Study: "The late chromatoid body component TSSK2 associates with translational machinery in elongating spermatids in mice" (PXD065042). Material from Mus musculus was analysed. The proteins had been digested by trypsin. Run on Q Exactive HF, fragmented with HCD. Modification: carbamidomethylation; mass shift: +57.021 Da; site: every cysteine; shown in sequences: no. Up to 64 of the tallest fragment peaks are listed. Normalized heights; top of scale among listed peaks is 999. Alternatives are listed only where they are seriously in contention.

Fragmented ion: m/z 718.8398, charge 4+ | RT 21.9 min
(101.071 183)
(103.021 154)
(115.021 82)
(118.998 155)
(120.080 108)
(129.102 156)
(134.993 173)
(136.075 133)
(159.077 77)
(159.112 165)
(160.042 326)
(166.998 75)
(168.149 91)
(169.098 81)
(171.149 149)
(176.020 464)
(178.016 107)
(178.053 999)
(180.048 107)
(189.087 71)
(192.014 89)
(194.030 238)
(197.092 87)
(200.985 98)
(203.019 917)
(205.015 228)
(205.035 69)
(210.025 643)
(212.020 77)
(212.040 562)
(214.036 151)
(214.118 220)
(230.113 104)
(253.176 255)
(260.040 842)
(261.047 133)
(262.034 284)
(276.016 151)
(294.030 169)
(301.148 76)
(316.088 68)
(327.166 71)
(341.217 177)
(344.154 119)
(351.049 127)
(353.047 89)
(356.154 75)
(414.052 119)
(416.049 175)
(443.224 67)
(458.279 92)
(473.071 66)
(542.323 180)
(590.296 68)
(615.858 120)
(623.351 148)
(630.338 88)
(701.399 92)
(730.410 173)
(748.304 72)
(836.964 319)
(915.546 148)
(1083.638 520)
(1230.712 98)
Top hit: ASQSVSTSSYSYMHWYQQKPGQPPK
Certainty: toss-up
Peak identities: Q immonium = 101.07, y1-H2O+ = 129.10, Y immonium = 136.08, b2+ = 159.08, y3+ = 341.22, b4-H2O+ = 356.15, y6+ = 623.35